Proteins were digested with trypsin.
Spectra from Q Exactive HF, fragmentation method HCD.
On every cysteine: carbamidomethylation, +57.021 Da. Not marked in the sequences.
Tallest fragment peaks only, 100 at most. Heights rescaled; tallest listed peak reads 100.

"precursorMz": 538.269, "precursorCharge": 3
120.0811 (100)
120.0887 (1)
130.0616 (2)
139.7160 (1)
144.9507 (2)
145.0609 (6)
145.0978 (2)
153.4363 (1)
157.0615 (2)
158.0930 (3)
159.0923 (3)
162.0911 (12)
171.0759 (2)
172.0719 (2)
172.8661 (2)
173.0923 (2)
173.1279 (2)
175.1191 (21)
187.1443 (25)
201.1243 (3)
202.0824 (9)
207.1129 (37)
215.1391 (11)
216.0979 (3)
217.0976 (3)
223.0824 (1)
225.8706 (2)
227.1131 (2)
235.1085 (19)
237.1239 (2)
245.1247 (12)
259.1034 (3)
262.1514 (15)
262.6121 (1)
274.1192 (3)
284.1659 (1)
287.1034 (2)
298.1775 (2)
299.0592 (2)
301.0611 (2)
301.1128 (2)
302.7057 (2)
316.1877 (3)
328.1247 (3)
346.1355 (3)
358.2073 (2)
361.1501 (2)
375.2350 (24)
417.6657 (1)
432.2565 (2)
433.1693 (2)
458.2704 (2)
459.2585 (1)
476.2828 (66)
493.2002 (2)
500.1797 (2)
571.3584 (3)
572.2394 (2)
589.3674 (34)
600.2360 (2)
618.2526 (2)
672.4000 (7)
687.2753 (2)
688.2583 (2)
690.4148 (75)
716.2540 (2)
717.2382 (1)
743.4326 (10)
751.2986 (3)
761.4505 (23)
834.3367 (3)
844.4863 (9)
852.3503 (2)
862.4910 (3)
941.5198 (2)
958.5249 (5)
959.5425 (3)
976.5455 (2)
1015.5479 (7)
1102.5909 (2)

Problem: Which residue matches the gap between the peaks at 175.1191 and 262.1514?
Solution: The gap amounts to 87.0323; the matching residue is serine (S) at residue mass 87.0320.

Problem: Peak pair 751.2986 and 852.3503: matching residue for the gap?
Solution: The separation is 101.0517, consistent with threonine (T) at residue mass 101.0477.

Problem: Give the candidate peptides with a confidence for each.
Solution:
1) FSGSNSGNTATLTISR 0.99

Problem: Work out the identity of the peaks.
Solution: {"Imm-F": 120.0811, "y6": 690.4148, "y4": 476.2828, "a2": 207.1129, "y5": 589.3674, "internal TL-CO": 187.1443, "y3": 375.2350, "y7": 761.4505, "y1": 175.1191, "b2": 235.1085, "y2": 262.1514, "y2-NH3": 245.1247, "internal TL": 215.1391, "y7-H2O": 743.4326, "y8-H2O": 844.4863, "internal SN": 202.0824, "y6-H2O": 672.4000, "y10-H2O": 1015.5479, "internal SG": 145.0609, "y9-H2O": 958.5249, "b9-H2O": 834.3367, "b3-H2O": 274.1192, "y8": 862.4910, "internal NT": 216.0979, "b8": 751.2986, "internal IS": 201.1243, "internal TLT": 316.1877, "internal SGSN": 346.1355, "y1-NH3": 158.0930, "y5-H2O": 571.3584, "internal GSN": 259.1034, "b2-H2O": 217.0976, "internal TA-CO": 145.0978, "y9": 976.5455, "b4-H2O": 361.1501, "internal GN": 172.0719, "y3-NH3": 358.2073, "internal TA": 173.0923, "y4-H2O": 458.2704, "b9": 852.3503, "y11-H2O": 1102.5909, "internal TLT-H2O": 298.1775, "internal IS-CO": 173.1279, "b5": 493.2002, "y4-NH3": 459.2585}